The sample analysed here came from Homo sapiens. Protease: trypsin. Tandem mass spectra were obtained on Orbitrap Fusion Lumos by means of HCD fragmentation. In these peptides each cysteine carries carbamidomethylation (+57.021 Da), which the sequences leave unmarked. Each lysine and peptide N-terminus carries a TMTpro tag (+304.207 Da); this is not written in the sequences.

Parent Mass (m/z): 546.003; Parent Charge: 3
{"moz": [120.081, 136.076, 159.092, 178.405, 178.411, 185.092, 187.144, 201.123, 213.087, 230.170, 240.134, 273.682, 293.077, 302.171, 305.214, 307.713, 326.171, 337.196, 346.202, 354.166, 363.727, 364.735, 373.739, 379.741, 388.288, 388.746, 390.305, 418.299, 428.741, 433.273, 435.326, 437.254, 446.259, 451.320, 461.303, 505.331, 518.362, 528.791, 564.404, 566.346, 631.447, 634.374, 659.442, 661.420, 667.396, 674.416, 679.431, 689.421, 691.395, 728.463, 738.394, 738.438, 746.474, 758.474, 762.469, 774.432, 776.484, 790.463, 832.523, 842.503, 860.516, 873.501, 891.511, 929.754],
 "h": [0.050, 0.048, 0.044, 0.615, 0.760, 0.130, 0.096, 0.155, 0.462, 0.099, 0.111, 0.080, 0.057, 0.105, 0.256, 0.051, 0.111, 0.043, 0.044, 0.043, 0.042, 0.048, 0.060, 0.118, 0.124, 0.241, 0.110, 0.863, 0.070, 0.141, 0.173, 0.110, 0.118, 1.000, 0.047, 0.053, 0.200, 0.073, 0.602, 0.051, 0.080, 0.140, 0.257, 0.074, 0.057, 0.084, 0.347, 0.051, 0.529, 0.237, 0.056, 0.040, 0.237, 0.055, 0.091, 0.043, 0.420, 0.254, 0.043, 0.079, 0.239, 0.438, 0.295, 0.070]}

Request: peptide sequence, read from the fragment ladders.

Precursor at m/z 546.003 and 3+, hence neutral mass 1634.987 Da.

Reading from the C-terminal end, the y series starts at water plus a proton (19.018):
y1 451.320: +432.302 = K(+304.21)
y2 564.404: +113.084 = L/I
y3 679.431: +115.027 = D
y4 776.484: +97.053 = P
Step from the last y ion to MH+: 859.51 = a gap, not read here

Beginning at a proton (1.007), read the b ions from the N-terminus:
b1 418.299: +417.292 = L/I with the terminal +304.21
b3 659.442: +241.143 = a gap that fits L/I + Q (order open)
b4 746.474: +87.032 = S
b5 860.516: +114.042 = N

Sequence with mass gaps: L<gap 241.143>SNPDLK. I and L are not distinguished.

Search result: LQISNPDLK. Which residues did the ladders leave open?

241.143 Da is QI, whose residues add up to 241.143.
Its calculated mass is 1634.985 Da, and the precursor gives 1634.987.

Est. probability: 0.99
Interpreted peaks:
* 451.320 = y1
* 564.404 = y2
* 679.431 = y3
* 776.484 = y4
* 388.746 = y4 2+
* 418.299 = b1
* 659.442 = b3
* 746.474 = b4
* 860.516 = b5
* 661.420 = y3-H2O
* 758.474 = y4-H2O
* 379.741 = y4-H2O 2+
* 873.501 = y5-NH3
* 437.254 = y5-NH3 2+
* 728.463 = b4-H2O
* 842.503 = b5-H2O
* 390.305 = a1
* 518.362 = a2
* 631.447 = a3
* 832.523 = a5
* 185.092 = int PD-CO
* 201.123 = int IS
* 213.087 = int PD
* 326.171 = int PDL
* 305.214 = cleaved tag